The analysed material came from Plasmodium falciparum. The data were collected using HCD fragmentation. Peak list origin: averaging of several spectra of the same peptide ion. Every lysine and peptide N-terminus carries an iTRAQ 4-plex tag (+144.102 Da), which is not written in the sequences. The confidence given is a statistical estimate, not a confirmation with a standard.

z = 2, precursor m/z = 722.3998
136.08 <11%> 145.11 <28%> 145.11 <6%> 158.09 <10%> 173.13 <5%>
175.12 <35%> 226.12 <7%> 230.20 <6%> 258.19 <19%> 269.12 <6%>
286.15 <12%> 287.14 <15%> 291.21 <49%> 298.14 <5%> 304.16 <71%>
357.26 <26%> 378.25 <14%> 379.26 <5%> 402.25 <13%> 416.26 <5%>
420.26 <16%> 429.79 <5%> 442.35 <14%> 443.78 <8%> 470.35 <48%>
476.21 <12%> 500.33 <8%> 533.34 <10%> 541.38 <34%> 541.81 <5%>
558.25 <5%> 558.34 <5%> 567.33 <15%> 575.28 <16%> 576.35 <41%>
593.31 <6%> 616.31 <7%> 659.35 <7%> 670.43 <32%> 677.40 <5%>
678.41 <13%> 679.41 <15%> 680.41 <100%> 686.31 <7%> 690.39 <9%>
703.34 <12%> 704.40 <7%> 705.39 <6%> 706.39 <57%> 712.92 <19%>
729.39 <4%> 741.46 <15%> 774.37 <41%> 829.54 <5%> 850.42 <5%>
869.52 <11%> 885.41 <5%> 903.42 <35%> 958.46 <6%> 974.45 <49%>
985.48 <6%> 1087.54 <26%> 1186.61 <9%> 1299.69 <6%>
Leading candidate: LVLAEAQVGDER 0.99
Chemical formula: C59[13C]3H106N17[15N]O21
Matched intensity: 53%
Cleavages seen: 10 of 11
Ion assignments: 175.12 [y1], 304.16 [y2], 476.21 [y4], 575.28 [y5], 703.34 [y6], 774.37 [y7], 903.42 [y8], 974.45 [y9], 1087.54 [y10], 1186.61 [y11], 258.19 [b1], 357.26 [b2], 470.35 [b3], 541.38 [b4], 670.43 [b5], 741.46 [b6], 869.52 [b7], 158.09 [y1-NH3], 286.15 [y2-H2O], 287.14 [y2-NH3], 558.25 [y5-NH3], 686.31 [y6-NH3], 885.41 [y8-H2O], 230.20 [a1], 442.35 [a3], 145.11 [cleaved tag]